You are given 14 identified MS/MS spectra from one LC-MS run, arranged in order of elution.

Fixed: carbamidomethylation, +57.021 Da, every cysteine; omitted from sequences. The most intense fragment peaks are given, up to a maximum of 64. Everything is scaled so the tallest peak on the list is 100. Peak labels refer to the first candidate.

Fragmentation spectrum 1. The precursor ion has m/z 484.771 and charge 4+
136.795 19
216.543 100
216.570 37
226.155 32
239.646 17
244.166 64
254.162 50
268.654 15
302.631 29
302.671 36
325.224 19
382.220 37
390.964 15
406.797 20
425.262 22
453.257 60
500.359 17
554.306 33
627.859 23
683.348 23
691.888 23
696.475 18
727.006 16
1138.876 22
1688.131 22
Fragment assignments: y2 +PK = 244.166, y4 +KK = 500.359, y6 +PV = 696.475, y13^2 = 691.888, b2 +RP = 254.162, b3 +Q = 382.220, b4 +A = 453.257, b5 +T = 554.306, b6 +E = 683.348, y2-H2O = 226.155, b5-H2O^2 = 268.654, a4 = 425.262, internal PVK = 325.224
Shortlist: {"RPQATEDGGEKAPVKKPK": 0.90}
PTMs: none | Chemical formula: C83H142N26O27 | Matched intensity: 54% | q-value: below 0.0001

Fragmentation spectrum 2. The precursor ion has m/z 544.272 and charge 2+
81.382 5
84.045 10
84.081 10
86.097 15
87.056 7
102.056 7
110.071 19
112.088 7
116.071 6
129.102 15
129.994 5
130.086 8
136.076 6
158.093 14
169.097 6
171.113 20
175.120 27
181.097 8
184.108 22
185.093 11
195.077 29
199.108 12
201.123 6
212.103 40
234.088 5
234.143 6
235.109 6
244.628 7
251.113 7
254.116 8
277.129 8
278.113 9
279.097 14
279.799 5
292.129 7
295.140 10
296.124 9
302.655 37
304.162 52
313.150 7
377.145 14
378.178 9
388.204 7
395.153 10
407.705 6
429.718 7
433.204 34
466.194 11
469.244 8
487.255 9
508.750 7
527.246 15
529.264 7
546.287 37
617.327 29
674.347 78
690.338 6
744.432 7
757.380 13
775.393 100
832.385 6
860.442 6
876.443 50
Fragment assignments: y1 +R = 175.120, y2 +E = 304.162, y3 +E = 433.204, y4 +L = 546.287, y5 +A = 617.327, y6 +G = 674.347, y7 +T = 775.393, y7^2 = 388.204, y8 +T = 876.443, y9^2 +P = 487.255, b2 +NP = 212.103, b3 +T = 313.150, y1-NH3 = 158.093, y4-NH3 = 529.264, y7-H2O = 757.380, y8-H2O^2 = 429.718, b2-NH3 = 195.077, b3-H2O = 295.140, b3-NH3 = 296.124, a1 = 87.056, a2 = 184.108, internal PT-CO = 171.113, internal PT-H2O = 181.097, internal PT = 199.108, Imm-E-H2O = 84.045, Imm-L/I = 86.097, Imm-E = 102.056, Imm-R-NH3 = 112.088
Shortlist: {"NPTTGALEER": 0.99}
PTMs: none | Chemical formula: C44H74N14O18 | Matched intensity: 68% | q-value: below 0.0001

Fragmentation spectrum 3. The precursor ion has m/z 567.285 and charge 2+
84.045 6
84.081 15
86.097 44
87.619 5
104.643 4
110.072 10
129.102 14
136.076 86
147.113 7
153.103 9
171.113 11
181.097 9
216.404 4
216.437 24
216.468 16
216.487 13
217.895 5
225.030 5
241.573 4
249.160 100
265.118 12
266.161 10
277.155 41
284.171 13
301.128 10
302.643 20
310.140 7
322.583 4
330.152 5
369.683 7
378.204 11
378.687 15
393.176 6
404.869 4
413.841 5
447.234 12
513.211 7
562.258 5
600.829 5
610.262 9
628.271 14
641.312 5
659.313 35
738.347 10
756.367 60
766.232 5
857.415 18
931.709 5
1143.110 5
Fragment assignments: y1 +K = 147.113, y2 +H = 284.171, y3 +Y = 447.234, y4 +D = 562.258, y5 +P = 659.313, y6 +P = 756.367, y6^2 = 378.687, y7 +T = 857.415, b2 +LY = 277.155, b3 +T = 378.204, y1-H2O = 129.102, y2-H2O = 266.161, y6-H2O^2 = 369.683, a2 = 249.160, internal YT = 265.118, internal YH = 301.128, internal PPD = 310.140, internal PDYH = 513.211, internal PPDYH = 610.262, Imm-K-NH3 = 84.081, Imm-L/I = 86.097, Imm-H = 110.072, Imm-Y = 136.076
Shortlist: {"LYTPPDYHK": 0.99}
PTMs: none | Chemical formula: C54H76N12O15 | Matched intensity: 73% | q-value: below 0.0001

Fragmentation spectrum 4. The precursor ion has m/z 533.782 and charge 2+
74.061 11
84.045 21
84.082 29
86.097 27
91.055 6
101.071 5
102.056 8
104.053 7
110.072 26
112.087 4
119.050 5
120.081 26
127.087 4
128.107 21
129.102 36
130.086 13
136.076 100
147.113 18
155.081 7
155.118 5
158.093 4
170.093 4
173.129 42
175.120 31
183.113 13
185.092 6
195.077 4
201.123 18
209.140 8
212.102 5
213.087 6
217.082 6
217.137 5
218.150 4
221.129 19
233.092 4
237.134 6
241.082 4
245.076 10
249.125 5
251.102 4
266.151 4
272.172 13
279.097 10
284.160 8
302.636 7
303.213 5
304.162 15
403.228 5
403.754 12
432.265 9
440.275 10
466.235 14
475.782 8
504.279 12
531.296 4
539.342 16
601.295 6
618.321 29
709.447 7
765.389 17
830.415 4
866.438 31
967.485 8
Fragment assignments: y1 +R = 175.120, y2 +E = 304.162, y3 +V = 403.228, y4 +T = 504.279, y5 +N = 618.321, y6 +F = 765.389, y7 +T = 866.438, y8 +T = 967.485, b2 +VT = 201.123, y1-NH3 = 158.093, y5-NH3 = 601.295, b2-H2O = 183.113, b3-H2O = 284.160, a2 = 173.129, Imm-T = 74.061, Imm-E-H2O = 84.045, Imm-E = 102.056, Imm-R-NH3 = 112.087, Imm-F = 120.081
Shortlist: {"VTTFNTVER": 0.99}
PTMs: none | Chemical formula: C46H75N13O16 | Matched intensity: 37% | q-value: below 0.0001

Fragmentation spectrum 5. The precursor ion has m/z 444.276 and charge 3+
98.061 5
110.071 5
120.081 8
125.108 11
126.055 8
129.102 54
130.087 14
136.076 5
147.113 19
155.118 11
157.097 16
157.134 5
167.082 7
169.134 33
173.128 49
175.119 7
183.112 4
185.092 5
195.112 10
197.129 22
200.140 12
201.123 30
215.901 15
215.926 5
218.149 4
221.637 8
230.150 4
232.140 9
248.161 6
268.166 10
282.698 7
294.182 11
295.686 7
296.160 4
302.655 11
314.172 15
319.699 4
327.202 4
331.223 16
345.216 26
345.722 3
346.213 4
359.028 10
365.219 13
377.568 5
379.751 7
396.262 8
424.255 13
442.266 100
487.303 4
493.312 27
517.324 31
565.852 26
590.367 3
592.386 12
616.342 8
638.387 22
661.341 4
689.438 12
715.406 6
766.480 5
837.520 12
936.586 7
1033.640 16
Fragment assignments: y1 +K = 147.113, y2 +T = 248.161, y3 +P = 345.216, y4 +P = 442.266, y4^2 = 221.637, y6 +PV = 638.387, y6^2 = 319.699, y7 +K = 766.480, y8 +A = 837.520, y9 +V = 936.586, y10 +P = 1033.640, y10^2 = 517.324, y11^2 +P = 565.852, y11^3 = 377.568, b2 +LS = 201.123, y1-H2O = 129.102, y1-NH3 = 130.087, y2-H2O = 230.150, y3-H2O = 327.202, y4-H2O = 424.255, b2-H2O = 183.112, a2 = 173.128, internal SP-CO = 157.097, internal SP-H2O = 167.082, internal PV-CO = 169.134, internal SP = 185.092, internal PP = 195.112, internal PV = 197.129, internal AK = 200.140, internal PVA = 268.166, internal PPV = 294.182, internal PPT = 296.160, internal PPVA = 365.219, internal PVAK = 396.262, internal PPVAK = 493.312, internal PPVAKP = 590.367, internal PVAKPV = 592.386
Shortlist: {"LSPPVAKPVPPTK": 0.99}
PTMs: none | Chemical formula: C63H107N15O16 | Matched intensity: 75% | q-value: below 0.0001

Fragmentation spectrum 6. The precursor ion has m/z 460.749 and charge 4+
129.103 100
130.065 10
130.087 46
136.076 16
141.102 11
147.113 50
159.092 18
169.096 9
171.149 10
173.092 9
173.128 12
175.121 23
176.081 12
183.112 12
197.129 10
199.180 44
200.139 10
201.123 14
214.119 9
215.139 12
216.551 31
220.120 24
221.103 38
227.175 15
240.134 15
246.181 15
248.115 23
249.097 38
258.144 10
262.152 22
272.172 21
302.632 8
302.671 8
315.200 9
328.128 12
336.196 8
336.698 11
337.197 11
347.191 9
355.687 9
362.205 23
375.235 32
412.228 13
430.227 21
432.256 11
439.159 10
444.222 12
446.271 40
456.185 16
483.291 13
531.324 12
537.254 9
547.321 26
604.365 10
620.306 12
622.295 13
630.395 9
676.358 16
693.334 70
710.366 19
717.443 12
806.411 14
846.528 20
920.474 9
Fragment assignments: y1 +K = 147.113, y3 +SQ = 362.205, y7 = 676.358, b2 +KA = 200.139, b3 +H = 337.197, b6 +IME = 710.366, b6^2 = 355.687, b7^2 +I = 412.228, y1-H2O = 129.103, y1-NH3 = 130.087, y2-NH3 = 258.144, y3-NH3^2 = 173.092, b2-NH3 = 183.112, b6-NH3 = 693.334
Shortlist: {"KAHIMEIQVNGGTVSQK": 0.90}
PTMs: none | Chemical formula: C78H134N24O25S | Matched intensity: 33% | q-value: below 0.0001

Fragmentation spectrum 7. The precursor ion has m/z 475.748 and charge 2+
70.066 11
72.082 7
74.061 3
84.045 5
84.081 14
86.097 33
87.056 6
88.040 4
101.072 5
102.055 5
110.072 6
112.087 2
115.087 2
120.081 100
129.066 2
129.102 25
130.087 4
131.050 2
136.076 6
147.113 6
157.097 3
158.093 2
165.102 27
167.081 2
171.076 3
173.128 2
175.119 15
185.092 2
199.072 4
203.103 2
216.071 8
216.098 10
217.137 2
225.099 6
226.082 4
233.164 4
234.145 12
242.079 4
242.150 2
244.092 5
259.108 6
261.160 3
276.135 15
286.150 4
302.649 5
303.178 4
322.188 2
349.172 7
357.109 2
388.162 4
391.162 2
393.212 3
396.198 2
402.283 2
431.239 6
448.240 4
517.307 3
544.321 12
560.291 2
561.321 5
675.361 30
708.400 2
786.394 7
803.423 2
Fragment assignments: y1 +R = 175.119, y2 +Q = 303.178, y3 +Q = 431.239, y4 +L = 544.321, y5 +M = 675.361, y6 +Q = 803.423, b2 +FQ = 276.135, y1-NH3 = 158.093, y2-NH3 = 286.150, y6-NH3 = 786.394, b2-NH3 = 259.108, internal LQ = 242.150, Imm-Q-NH3 = 84.045, Imm-L/I = 86.097, Imm-Q = 101.072, Imm-R-NH3 = 112.087, Imm-F = 120.081
Shortlist: {"FQMLQQR": 0.99}
PTMs: none | Chemical formula: C41H67N13O11S | Matched intensity: 50% | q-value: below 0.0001

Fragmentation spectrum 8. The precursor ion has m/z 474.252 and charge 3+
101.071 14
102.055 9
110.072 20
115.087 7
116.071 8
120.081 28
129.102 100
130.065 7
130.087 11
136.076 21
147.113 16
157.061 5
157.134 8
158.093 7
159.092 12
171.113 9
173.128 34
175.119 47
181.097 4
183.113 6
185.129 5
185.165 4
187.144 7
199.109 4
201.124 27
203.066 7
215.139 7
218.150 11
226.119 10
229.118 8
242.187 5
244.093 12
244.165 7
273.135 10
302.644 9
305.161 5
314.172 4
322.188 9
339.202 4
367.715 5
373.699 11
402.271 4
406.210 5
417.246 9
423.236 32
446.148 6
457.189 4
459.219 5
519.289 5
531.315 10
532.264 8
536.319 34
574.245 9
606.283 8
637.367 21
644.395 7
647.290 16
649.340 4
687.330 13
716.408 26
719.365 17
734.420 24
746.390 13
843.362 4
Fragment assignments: y1 +R = 175.119, y2 +F = 322.188, y3 +T = 423.236, y4 +L = 536.319, y5 +T = 637.367, y6 +P = 734.420, y6^2 = 367.715, b2 +IK = 242.187, b6 = 687.330, y1-NH3 = 158.093, y2-NH3 = 305.161, y3-NH3 = 406.210, y4-NH3 = 519.289, y6-H2O = 716.408, internal KSDQ = 459.219, Imm-Q = 101.071, Imm-F = 120.081
Shortlist: {"IKSDQDPTLTFR": 0.98}
PTMs: none | Chemical formula: C62H101N17O21 | Matched intensity: 34% | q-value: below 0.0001

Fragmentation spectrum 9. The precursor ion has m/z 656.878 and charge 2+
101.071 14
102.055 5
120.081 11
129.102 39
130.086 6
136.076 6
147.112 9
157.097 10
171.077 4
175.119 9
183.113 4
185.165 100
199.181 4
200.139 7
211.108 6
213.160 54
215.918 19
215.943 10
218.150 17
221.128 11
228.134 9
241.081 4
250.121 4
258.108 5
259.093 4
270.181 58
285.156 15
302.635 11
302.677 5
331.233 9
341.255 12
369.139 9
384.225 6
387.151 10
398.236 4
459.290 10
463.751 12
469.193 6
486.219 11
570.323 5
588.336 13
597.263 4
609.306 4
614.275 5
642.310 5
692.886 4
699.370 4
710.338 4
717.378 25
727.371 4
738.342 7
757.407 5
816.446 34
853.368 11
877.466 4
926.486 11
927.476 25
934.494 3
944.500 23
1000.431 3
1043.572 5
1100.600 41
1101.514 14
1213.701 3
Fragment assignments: y1 +K = 147.112, y2 +A = 218.150, y3 +I = 331.233, y4 +Q = 459.290, y5 +E = 588.336, y6 +E = 717.378, y7 +V = 816.446, y8 +Q = 944.500, y9 +V = 1043.572, y10 +G = 1100.600, b2 +VL = 213.160, b3 +G = 270.181, y1-H2O = 129.102, y1-NH3 = 130.086, y2-H2O = 200.139, y5-H2O = 570.323, y6-H2O = 699.370, y8-H2O = 926.486, y8-NH3 = 927.476, y8-H2O^2 = 463.751, a2 = 185.165, internal GV = 157.097, internal VQ = 228.134, internal EE-H2O = 241.081, internal EQ = 258.108, internal EE = 259.093, internal GVQ = 285.156, internal EEQ-H2O = 369.139, internal GVQV = 384.225, internal EEQ = 387.151, internal QVEE = 486.219, Imm-Q = 101.071, Imm-E = 102.055
Shortlist: {"VLGVQVEEQIAK": 0.99}
PTMs: none | Chemical formula: C58H101N15O19 | Matched intensity: 75% | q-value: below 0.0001

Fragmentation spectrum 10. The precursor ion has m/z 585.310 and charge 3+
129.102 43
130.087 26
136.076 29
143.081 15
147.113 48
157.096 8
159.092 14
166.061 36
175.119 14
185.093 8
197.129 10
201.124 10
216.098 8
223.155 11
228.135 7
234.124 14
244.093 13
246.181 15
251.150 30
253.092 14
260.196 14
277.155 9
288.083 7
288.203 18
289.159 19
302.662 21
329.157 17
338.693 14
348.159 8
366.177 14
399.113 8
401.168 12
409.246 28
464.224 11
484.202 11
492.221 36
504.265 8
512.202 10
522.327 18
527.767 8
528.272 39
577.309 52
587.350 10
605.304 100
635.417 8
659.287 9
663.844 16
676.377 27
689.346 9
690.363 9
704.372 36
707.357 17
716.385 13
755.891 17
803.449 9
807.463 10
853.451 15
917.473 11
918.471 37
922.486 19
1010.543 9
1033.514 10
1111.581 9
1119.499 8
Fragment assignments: y1 +K = 147.113, y2 +V = 246.181, y3 +Y = 409.246, y4 +I = 522.327, y5 +I = 635.417, y7 +GD = 807.463, y8 +D = 922.486, b3 +GRD = 329.157, b4 +Y = 492.221, b5 +I = 605.304, b6 +V = 704.372, b10 = 1119.499, y1-H2O = 129.102, y1-NH3 = 130.087, y9-NH3 = 1033.514, a4 = 464.224, a5 = 577.309, a6 = 676.377, internal DGD = 288.083, internal DGDI = 401.168, Imm-Y = 136.076
Shortlist: {"GRDYIVQDGDIIYVK": 0.99}
PTMs: none | Chemical formula: C79H124N20O25 | Matched intensity: 48% | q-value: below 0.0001

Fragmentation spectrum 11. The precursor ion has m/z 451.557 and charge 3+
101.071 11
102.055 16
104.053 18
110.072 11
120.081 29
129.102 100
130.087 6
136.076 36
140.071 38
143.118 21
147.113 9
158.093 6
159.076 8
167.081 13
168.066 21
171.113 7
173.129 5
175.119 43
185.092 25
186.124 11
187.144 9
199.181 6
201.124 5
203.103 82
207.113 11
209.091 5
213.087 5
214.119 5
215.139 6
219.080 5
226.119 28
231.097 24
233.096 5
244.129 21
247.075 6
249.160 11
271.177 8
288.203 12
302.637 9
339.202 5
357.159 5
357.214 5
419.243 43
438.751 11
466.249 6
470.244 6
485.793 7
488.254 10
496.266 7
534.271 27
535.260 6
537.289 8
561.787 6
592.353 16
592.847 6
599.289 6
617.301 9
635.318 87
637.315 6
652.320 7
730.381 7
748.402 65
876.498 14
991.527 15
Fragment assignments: y1 +R = 175.119, y2 +I = 288.203, y3 +M = 419.243, y4 +D = 534.271, y5 +T = 635.318, y6 +L = 748.402, y7 +K = 876.498, y7^2 = 438.751, y8 +D = 991.527, y8^2 = 496.266, y9^2 +M = 561.787, b2 +TE = 231.097, y1-NH3 = 158.093, y2-NH3 = 271.177, b2-H2O = 213.087, a2 = 203.103, internal LT-CO = 187.144, internal LT = 215.139, internal MD-CO = 219.080, internal DK = 244.129, internal MD = 247.075, internal DKL = 357.214, internal MDKL = 488.254, Imm-E = 102.055, Imm-M = 104.053
Shortlist: {"TEMDKLTDMIR": 0.99}
PTMs: none | Chemical formula: C55H97N15O20S2 | Matched intensity: 51% | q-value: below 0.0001

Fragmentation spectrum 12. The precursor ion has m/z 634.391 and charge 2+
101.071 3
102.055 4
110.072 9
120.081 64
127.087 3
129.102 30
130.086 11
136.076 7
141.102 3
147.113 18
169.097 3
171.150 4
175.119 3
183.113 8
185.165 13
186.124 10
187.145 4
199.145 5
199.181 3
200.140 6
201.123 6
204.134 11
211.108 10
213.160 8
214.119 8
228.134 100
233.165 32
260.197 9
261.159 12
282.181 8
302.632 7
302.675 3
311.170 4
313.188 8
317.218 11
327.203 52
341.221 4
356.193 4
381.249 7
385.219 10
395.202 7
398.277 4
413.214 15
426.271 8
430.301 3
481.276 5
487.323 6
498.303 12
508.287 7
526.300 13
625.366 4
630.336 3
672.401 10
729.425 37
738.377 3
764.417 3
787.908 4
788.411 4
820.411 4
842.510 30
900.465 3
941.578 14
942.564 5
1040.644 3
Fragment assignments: y1 +K = 147.113, y2 +G = 204.134, y3 +I = 317.218, y4 +L = 430.301, y5 +G = 487.323, y8 +GGA = 672.401, y9 +G = 729.425, y10 +I = 842.510, y11 +V = 941.578, y12 +V = 1040.644, b2 +LN = 228.134, b3 +V = 327.203, b4 +V = 426.271, y1-H2O = 129.102, y1-NH3 = 130.086, y2-H2O = 186.124, b2-NH3 = 211.108, a2 = 200.140, a4 = 398.277, internal VV-CO = 171.150, internal VI-CO = 185.165, internal VV = 199.145, internal VI = 213.160, internal NV = 214.119, internal NVV = 313.188
Shortlist: {"LNVVIGGGAGLIGK": 0.99}
PTMs: none | Chemical formula: C57H102N16O16 | Matched intensity: 57% | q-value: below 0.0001

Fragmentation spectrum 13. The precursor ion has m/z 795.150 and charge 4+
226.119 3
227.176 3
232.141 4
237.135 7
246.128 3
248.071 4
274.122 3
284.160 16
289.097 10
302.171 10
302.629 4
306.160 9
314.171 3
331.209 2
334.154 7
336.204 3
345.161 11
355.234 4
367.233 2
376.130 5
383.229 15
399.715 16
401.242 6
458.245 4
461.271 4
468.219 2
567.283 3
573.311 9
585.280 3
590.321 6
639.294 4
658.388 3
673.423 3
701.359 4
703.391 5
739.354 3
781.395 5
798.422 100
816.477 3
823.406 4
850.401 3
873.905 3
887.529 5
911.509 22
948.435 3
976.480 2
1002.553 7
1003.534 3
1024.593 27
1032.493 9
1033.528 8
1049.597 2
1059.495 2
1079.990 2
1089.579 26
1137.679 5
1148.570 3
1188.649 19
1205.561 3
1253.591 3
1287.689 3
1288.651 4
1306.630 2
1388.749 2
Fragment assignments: y2 +GR = 232.141, y3 +V = 331.209, y5 +NQ = 573.311, y6 +Q = 701.359, y7 +P = 798.422, y7^2 = 399.715, y8 +I = 911.509, y9 +I = 1024.593, y10 +I = 1137.679, b3 +AIC = 345.161, b4 +I = 458.245, b7 +LDH = 823.406, b10 +PID = 1148.570, b12 +GT = 1306.630, b14^2 +NG = 739.354, y7-NH3 = 781.395, b12-H2O = 1288.651, internal PQ = 226.119, internal IL = 227.176, internal IC-CO = 246.128, internal SC = 248.071, internal IC = 274.122, internal CQ = 289.097, internal QII = 355.234, internal SCQ = 376.130, internal PQNQ = 468.219
Shortlist: {"AICILDHPIDGTNGSTSCQIIIPQNQVGR": 0.99}
PTMs: only the fixed ones | Chemical formula: C133H221N41O45S2 | Matched intensity: 54% | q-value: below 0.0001

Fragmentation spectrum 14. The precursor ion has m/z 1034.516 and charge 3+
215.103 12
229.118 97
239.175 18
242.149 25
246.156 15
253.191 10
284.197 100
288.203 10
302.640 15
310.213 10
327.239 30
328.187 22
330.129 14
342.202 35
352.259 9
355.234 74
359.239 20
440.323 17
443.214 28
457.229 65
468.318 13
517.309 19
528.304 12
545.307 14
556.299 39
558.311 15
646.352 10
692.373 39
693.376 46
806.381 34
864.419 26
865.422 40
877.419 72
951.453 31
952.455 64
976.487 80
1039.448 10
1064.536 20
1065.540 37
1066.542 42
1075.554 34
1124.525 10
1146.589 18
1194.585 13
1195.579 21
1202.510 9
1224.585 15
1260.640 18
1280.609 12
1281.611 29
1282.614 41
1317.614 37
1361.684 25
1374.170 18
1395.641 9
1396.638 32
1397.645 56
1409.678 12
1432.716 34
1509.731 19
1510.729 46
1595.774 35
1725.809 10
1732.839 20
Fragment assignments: y2 +LR = 288.203, y4 +TQ = 517.309, y5 +E = 646.352, y6 +C = 806.381, y7 +A = 877.419, y8 +V = 976.487, y9 +V = 1075.554, y10 +A = 1146.589, y11 +N = 1260.640, y12 +T = 1361.684, y13 +A = 1432.716, y14 +Y = 1595.774, y15 +H = 1732.839, y19^2 = 1124.525, y21^2 +TV = 1224.585, y23^2 +GE = 1317.614, y25^2 +AL = 1409.678, b3 +GLL = 284.197, b4 +A = 355.234, b5 +L = 468.318, y16-NH3^2 = 951.453, a4 = 327.239, a5 = 440.323, internal ALG = 242.149, internal EEA = 330.129
Shortlist: {"GLLALGETVEEAWHYATNAVVACETQLR": 0.99}
PTMs: only the fixed ones | Chemical formula: C136H213N37O44S | Matched intensity: 42% | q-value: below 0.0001

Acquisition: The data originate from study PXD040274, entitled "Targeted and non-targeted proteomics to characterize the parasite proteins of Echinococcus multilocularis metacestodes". The specimen is from Echinococcus multilocularis. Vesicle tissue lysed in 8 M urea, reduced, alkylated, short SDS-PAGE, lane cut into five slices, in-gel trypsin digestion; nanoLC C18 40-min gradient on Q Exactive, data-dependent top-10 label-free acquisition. Recorded for this sample: material: metacestode vesicle tissue; method: nanoLC C18, Q Exactive, data-dependent label-free. Protease used: trypsin. Dissociation method: HCD.